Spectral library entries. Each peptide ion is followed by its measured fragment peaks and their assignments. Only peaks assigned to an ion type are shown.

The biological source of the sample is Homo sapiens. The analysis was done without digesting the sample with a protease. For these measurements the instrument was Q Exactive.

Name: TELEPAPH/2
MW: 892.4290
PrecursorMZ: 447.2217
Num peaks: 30
70.066 19 imm(P)
74.061 12 a_1
84.045 5 imm(E-H2O)
86.097 19 imm(L/I)
102.055 7 imm(E)
110.072 28 imm(H)
138.066 6 y_1-H2O
141.103 2 internal-PA-CO
156.077 23 y_1
169.098 5 internal-PA
203.103 52 a_2
213.087 3 b_2-H2O
215.139 8 internal-EL-CO
225.123 2 internal-EL-H2O
231.098 49 b_2
235.119 58 y_2-H2O
243.134 10 internal-EL
253.129 100 y_2
266.150 2 internal-PAP
306.158 2 y_3-H2O
324.166 6 y_3
326.171 2 b_3-H2O
340.187 2 internal-LEP
344.182 4 b_3
403.210 2 y_4-H2O
411.222 1 internal-LEPA
421.219 44 y_4
532.252 19 y_5-H2O
550.262 1 y_5
663.346 6 y_6
Reliability: secure, 99%